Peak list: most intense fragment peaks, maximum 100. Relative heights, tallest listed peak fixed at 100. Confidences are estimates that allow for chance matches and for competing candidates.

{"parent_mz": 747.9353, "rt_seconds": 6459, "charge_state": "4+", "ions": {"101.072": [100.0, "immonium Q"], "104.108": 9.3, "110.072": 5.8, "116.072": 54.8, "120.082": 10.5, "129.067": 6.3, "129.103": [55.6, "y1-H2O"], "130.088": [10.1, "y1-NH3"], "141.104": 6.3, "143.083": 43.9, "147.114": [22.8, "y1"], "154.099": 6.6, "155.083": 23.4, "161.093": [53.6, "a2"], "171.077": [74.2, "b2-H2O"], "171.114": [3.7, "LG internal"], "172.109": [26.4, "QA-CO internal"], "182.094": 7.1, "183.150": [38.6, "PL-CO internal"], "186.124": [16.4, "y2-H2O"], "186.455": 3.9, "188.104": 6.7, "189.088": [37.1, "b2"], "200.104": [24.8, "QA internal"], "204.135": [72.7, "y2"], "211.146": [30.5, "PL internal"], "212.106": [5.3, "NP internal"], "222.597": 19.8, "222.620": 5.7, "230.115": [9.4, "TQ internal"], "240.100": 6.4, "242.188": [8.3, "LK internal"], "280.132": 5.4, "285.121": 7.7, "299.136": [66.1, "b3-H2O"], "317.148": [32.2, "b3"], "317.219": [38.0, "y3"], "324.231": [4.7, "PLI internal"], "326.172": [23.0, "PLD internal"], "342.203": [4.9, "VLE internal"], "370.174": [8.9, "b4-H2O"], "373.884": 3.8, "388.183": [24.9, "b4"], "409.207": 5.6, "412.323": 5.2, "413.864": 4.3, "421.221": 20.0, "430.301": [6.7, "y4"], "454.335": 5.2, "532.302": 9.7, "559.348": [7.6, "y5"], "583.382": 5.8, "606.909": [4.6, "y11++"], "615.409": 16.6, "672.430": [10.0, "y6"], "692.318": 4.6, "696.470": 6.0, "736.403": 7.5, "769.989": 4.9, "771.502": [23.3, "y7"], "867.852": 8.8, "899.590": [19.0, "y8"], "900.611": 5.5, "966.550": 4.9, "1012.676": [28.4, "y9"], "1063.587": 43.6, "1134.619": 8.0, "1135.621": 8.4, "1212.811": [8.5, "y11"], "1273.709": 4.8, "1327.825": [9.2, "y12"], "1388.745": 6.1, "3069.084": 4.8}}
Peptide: STQAPLIIRPDSGNPLDTVLKVLEILGK isolated at M+1
Estimated confidence: 90%
Calculated mass: 2986.7067 Da | Protein match: Nicotinamide phosphoribosyltransferase (NAMPT, P43490) | Location: 303-330 | Neutral mass: 2987.712 Da (M+1 peak) | Residues the ladder does not order: S1-T2, P5-L16, T18-V19

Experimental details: Sample origin: Homo sapiens. Conditions of this sample: material: colon tissue; method: LC-MS/MS, Q Exactive HF. For digestion, trypsin was used. Fragmentation was carried out by HCD.